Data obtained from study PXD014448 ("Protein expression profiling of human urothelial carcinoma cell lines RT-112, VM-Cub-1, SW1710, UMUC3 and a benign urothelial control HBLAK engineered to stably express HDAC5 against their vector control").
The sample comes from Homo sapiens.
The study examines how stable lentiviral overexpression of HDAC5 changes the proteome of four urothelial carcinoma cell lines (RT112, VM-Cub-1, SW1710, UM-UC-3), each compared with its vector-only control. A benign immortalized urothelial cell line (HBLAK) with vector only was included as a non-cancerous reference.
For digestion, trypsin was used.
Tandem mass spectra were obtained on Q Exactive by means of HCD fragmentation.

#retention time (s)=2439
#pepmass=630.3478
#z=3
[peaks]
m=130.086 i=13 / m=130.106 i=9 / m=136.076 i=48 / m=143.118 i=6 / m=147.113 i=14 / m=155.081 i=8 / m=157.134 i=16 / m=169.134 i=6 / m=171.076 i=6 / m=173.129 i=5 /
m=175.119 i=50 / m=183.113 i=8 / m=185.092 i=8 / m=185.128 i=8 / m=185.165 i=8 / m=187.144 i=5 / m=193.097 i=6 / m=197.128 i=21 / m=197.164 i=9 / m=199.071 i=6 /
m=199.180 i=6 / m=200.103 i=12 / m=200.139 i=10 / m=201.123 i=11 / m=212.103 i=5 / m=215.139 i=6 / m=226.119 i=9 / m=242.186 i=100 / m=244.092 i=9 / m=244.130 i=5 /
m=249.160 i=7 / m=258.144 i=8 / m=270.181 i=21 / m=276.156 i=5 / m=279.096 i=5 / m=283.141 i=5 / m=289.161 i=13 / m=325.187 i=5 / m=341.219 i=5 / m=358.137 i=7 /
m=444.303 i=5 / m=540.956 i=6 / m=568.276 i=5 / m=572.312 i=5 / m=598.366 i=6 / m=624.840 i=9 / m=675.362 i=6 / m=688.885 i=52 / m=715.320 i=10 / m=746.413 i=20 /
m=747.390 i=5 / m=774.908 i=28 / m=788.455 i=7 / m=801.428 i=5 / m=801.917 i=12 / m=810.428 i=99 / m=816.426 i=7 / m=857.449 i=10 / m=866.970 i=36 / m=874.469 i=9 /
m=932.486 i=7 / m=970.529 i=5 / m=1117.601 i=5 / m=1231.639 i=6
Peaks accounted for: 157.134 internal LA-CO, 175.119 y1, 185.128 internal LA, 187.144 internal IT-CO, 197.128 internal IT-H2O, 215.139 internal IT, 242.186 a2, 244.092 internal AGD, 244.130 internal DK, 270.181 b2, 341.219 b3, 444.303 y3, 624.840 y10^2, 688.885 y11^2, 774.908 y13^2, 801.428 y14-H2O^2, 801.917 y14-NH3^2, 810.428 y14^2, 857.449 y7-NH3, 866.970 y15^2, 874.469 y7, 970.529 y8-NH3, 1117.601 y9-NH3, 1231.639 y10-NH3
Leading candidate: [+57.0215]-VLAGDKNFITAEELRR
Confidence: highly likely
PTMs: carbamidomethylation on the N-terminus | Chemical formula: C82H137N25O26 | Calculated monoisotopic mass: 1888.0167 Da | Share of listed intensity explained: 60% | Bonds covered: 8 of 15 | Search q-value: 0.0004 | Source protein: Alpha-actinin-4 (ACTN4, O43707) | Residues: 854-869 | Species: Homo sapiens